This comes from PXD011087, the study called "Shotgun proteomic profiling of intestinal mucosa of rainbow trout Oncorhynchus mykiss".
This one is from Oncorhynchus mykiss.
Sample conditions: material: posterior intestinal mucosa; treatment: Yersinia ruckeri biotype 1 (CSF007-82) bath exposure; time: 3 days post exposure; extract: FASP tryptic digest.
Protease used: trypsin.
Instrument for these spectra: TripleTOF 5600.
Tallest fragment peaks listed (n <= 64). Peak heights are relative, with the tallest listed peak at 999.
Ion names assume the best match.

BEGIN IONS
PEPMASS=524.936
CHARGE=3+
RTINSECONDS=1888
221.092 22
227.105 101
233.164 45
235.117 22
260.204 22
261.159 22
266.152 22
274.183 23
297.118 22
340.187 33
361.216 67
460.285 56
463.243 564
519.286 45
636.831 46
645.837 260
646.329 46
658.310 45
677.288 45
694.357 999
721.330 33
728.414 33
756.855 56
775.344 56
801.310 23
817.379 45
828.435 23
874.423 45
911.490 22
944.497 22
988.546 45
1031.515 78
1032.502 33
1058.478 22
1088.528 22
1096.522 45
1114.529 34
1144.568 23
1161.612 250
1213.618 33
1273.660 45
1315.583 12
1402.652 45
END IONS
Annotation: 694.357 [y12++], 463.243 [y12+++], 645.837 [y11++], 1161.612 [y10], 361.216 [y3], 460.285 [y4], 636.831 [y11-H2O++], 340.187 [int(PEL)], 274.183 [y2]
Candidates:
- ANPELSSEREVSVR (0.90)
PTMs: none
Share of listed intensity explained: 65%
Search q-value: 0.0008